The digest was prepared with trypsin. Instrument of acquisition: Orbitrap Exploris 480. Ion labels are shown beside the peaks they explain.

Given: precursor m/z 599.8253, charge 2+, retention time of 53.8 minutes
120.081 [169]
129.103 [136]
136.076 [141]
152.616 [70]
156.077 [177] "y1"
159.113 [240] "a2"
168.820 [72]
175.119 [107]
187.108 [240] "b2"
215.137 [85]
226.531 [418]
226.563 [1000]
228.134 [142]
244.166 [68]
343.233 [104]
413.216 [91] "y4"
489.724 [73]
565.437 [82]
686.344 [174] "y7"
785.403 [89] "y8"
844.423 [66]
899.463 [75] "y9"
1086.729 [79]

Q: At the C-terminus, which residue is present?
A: Histidine, H.

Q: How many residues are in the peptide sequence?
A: Residues: 12.

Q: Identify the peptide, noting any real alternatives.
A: SVINVSSVSGLH
Estimated confidence: 99%

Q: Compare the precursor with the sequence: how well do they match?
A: The error is +0.6 ppm, given a calculated m/z of 599.8250.

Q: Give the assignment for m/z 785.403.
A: It is y8 at m/z 785.403: the last 8 residues (VSSVSGLH), charge 1+.